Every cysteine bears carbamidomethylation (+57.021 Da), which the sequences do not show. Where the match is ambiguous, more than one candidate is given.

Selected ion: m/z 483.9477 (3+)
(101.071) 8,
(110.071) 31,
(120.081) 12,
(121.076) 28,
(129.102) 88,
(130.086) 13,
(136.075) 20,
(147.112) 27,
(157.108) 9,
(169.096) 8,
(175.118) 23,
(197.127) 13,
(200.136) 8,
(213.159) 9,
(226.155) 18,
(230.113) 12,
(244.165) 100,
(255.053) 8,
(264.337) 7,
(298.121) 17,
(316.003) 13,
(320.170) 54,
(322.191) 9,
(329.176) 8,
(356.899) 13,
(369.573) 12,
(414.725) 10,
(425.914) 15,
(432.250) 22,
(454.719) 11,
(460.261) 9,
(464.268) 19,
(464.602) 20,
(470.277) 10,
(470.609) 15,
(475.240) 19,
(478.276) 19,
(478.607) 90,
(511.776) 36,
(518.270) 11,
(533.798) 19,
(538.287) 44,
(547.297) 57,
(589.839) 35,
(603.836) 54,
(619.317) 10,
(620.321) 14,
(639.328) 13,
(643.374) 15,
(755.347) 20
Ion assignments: 147.112 = y1 +K, 244.165 = y2 +P, 157.108 = b2++ +RR, 639.328 = b5 +NPD, 320.170 = b5++, 511.776 = b9++, 547.297 = b10++ +A, 603.836 = b11++ +I, 129.102 = y1-H2O, 130.086 = y1-NH3, 226.155 = y2-H2O, 538.287 = b10-H2O++, 478.276 = precursor-NH3+++
Match: RRNPDSPAKAIPK
How sure: very strong
PTMs: none
Precursor error: +0.1 ppm
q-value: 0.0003
Organism: Homo sapiens
Observed mass: 1448.821 Da
Stretches of unproven order: N3-D5, S6-K9

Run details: Organisms in this study: Homo sapiens and Mus musculus. The protease here was trypsin. Measurements were performed with Q Exactive as the instrument.